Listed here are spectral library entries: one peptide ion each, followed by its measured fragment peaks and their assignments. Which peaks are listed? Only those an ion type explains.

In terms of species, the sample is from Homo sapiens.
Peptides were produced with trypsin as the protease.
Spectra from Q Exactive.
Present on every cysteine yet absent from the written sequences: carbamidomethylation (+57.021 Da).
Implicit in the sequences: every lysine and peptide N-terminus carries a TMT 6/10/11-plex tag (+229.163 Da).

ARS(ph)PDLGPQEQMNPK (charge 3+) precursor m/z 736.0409
155.081 (519) "internal GP"
226.118 (1169) "internal PQ"
229.157 (772) "b2^2"
230.170 (6138) "cleaved tag"
237.167 (426) "y2^2"
263.668 (1102) "b3-H3PO4^2"
273.212 (519) "a1"
301.207 (609) "b1"
312.656 (905) "b3^2"
355.160 (610) "internal PQE"
369.708 (1709) "b5-H3PO4^2"
376.275 (4119) "y1"
418.696 (2546) "b5^2"
440.281 (411) "b2-NH3"
454.760 (422) "b7-H3PO4^2"
457.307 (582) "b2"
473.328 (10000) "y2"
503.749 (529) "b7^2"
526.329 (2145) "b3-H3PO4"
567.315 (562) "b9-H3PO4^2"
587.370 (1754) "y3"
631.836 (604) "b10-H3PO4^2"
695.867 (453) "b11-H3PO4^2"
696.365 (618) "b11-H3PO4^2 M+1"
718.410 (1406) "y4"
738.408 (985) "b5-H3PO4"
829.441 (474) "y5-NH3"
846.468 (492) "y5"
908.513 (514) "b7-H3PO4"
975.511 (403) "y6"
976.508 (447) "y6 M+1"
Assignment confidence: 99%

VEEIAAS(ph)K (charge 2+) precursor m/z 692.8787
230.170 (10000) "cleaved tag"
259.092 (294) "internal EE"
301.243 (1807) "a1"
329.238 (1457) "b1"
376.275 (2087) "y1"
430.284 (497) "a2"
445.298 (627) "y2-H3PO4"
458.280 (1903) "b2"
516.335 (1523) "y3-H3PO4"
559.328 (1268) "a3"
587.324 (3627) "b3"
587.372 (1477) "y4-H3PO4"
643.889 (4101) "prec-H3PO4^2"
672.414 (546) "a4"
700.407 (1809) "b4"
700.458 (701) "y5-H3PO4"
771.444 (1769) "b5"
829.497 (554) "y6-H3PO4"
842.482 (681) "b6"
911.500 (201) "b7-H3PO4"
958.542 (979) "y7-H3PO4"
Assignment confidence: 99%

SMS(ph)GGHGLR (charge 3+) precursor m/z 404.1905
110.071 (10000) "immonium H"
112.087 (405) "immonium R-NH3"
143.118 (922) "internal GL-CO"
158.092 (989) "y1-NH3"
167.092 (431) "internal GH-CO"
171.112 (269) "internal GL"
175.119 (2874) "y1"
195.087 (519) "internal GH"
230.170 (2207) "cleaved tag"
241.645 (1061) "y4^2"
288.204 (303) "y2"
289.207 (324) "a1"
317.201 (903) "b1"
328.198 (331) "y3-NH3"
345.224 (3801) "y3"
448.240 (295) "b2"
482.282 (523) "y4"
539.306 (240) "y5"
574.284 (1067) "b4-H3PO4"
631.306 (2074) "b5-H3PO4"
665.346 (212) "y7-H3PO4"
Assignment confidence: 98%

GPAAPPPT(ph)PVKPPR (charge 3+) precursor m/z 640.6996
112.087 (389) "immonium R-NH3"
158.092 (257) "y1-NH3"
175.119 (1588) "y1"
195.112 (248) "internal PP"
230.170 (2722) "cleaved tag"
255.144 (316) "y2-NH3"
287.191 (1151) "b1"
352.197 (770) "y3-NH3"
369.223 (1414) "y3"
427.285 (1259) "a3"
455.280 (3342) "b3"
457.331 (284) "internal VK"
461.804 (2229) "y6^2"
498.322 (2515) "a4"
503.322 (759) "y7-H3PO4^2"
526.317 (10000) "b4"
554.384 (710) "internal PVK"
600.374 (1417) "y9-H3PO4^2"
600.874 (1500) "y9-H3PO4^2 M+1"
608.040 (439) "prec-H3PO4^3"
608.374 (535) "prec-H3PO4^3 M+1"
623.368 (446) "b5"
648.901 (539) "y10-H3PO4^2"
709.454 (351) "y4-NH3"
726.480 (490) "y4"
900.511 (265) "b8-H3PO4"
922.600 (1497) "y6"
1005.639 (529) "y7-H3PO4"
1102.690 (1689) "y8-H3PO4"
1296.792 (432) "y10-H3PO4"
Assignment confidence: 99%